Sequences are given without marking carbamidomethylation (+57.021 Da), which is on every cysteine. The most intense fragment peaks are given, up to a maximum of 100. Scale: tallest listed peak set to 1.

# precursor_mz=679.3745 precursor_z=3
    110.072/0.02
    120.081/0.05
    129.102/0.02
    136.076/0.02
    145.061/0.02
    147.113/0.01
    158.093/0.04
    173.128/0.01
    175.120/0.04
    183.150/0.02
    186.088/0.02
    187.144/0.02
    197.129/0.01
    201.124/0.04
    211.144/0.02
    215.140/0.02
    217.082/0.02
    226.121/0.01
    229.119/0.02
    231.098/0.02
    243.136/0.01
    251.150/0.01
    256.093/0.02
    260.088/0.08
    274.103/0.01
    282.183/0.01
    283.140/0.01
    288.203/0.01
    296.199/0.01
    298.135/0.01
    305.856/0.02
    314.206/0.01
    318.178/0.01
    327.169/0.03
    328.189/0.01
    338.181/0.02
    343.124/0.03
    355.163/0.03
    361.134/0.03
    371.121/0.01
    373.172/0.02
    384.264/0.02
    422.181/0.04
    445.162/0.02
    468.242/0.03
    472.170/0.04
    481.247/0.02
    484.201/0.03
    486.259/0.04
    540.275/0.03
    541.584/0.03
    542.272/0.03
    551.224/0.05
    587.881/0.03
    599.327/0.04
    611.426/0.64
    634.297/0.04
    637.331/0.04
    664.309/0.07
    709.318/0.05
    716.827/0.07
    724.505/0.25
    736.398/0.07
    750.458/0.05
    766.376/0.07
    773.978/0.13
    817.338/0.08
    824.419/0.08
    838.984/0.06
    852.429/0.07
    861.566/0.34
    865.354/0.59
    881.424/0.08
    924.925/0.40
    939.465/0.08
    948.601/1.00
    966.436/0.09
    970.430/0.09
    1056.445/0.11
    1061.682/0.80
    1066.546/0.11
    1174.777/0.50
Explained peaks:
* 175.120 = y1+ +R
* 288.203 = y2+ +L
* 611.426 = y5+ +PLL
* 724.505 = y6+ +L
* 861.566 = y7+ +H
* 948.601 = y8+ +S
* 1061.682 = y9+ +L
* 1174.777 = y10+ +L
* 587.881 = y10++
* 773.978 = y14++
* 145.061 = b2+ +SG
* 260.088 = b3+ +D
* 361.134 = b4+ +T
* 158.093 = y1-NH3+
* 384.264 = y3-NH3+
* 343.124 = b4-H2O+
* 472.170 = b5-H2O+
* 173.128 = internal SL-CO
* 183.150 = internal LP-CO
* 201.124 = internal SL
* 211.144 = internal LP
* 217.082 = internal DT
* 231.098 = internal TE
* 251.150 = internal HL
* 256.093 = internal GDT-H2O
* 274.103 = internal GDT
* 296.199 = internal SLL-H2O
* 314.206 = internal SLL
* 338.181 = internal LSH
* 373.172 = internal GDSL
* 110.072 = imm(H)
Top candidate: SGDTEGDSLLLSHLPLLLR
Confidence: 99%
Intensity explained: 58% | Bonds covered: 12 of 18 | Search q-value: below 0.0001 | Neutral mass: 2035.102 Da

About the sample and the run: The study covers Homo sapiens and Toxoplasma gondii RH. Experimental condition: strain: RH AP2XII-1 mAID / AP2XI-2 mAID; material: infected human foreskin fibroblast cells; genotype: AP2XII-1 and AP2XI-2 conditional double knockdown (auxin-inducible degron); treatment: indole-3-acetic acid (AP2 depletion); time: 48 h; medium: DMEM with 10% fetal bovine serum. The proteins underwent trypsin digestion. Recorded on Q Exactive HF.